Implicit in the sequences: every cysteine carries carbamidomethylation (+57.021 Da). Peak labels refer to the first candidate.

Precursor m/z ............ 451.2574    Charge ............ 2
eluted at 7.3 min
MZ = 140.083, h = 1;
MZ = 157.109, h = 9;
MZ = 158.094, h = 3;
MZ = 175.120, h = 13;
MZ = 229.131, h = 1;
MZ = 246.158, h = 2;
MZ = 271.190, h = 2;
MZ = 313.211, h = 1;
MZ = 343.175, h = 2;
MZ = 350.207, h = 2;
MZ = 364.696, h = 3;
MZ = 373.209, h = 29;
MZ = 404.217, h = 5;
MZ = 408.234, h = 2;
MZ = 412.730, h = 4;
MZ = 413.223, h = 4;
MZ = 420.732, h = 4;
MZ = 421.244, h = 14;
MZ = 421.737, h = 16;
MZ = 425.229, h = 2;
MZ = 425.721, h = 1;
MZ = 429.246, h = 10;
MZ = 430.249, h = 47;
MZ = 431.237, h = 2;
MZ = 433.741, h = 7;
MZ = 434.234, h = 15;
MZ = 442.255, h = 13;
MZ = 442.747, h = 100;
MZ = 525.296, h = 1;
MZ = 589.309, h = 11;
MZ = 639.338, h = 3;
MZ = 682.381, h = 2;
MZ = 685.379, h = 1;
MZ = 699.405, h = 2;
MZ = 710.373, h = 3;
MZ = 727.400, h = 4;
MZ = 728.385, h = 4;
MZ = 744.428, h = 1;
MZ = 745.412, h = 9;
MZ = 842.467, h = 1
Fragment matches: y1-H2O at 157.109, y1-NH3 at 158.094, y1 at 175.120, y2-NH3 at 229.131, y2 at 246.158, b2 at 313.211, y3-NH3 at 343.175, y7-NH3++ at 364.696, y7++ at 373.209, y4 at 431.237, parent-H2O++ at 442.255, parent-NH3++ at 442.747, b5-NH3 at 525.296, y6 at 589.309, b6-NH3 at 639.338, a7 at 699.405, b7-NH3 at 710.373, b7 at 727.400, y7-NH3 at 728.385, y7 at 745.412
Possible identities:
- RRGTANAR - 0.99
Chemical formula: C34H64N18O11
Calculated monoisotopic mass: 900.5002 Da
Intensity explained: 60%
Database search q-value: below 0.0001
From protein: Ribosomal protein L19 (LOC113496638, A0A7E5VTX2)
Protein positions: 81-88
Precursor neutral mass: 900.500 Da
Order taken from the database: G3-T4, A5-N6

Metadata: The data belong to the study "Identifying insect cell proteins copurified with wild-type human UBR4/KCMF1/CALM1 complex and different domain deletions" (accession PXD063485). The sample comes from Trichoplusia ni. Conditions of this sample: strain: High Five cells; material: purified recombinant human UBR4/KCMF1/CALM1 complex with copurified insect proteins; extract: HisTrap affinity and size-exclusion purification. Digestion: trypsin. Recorded with HCD fragmentation (instrument: Orbitrap Exploris 480).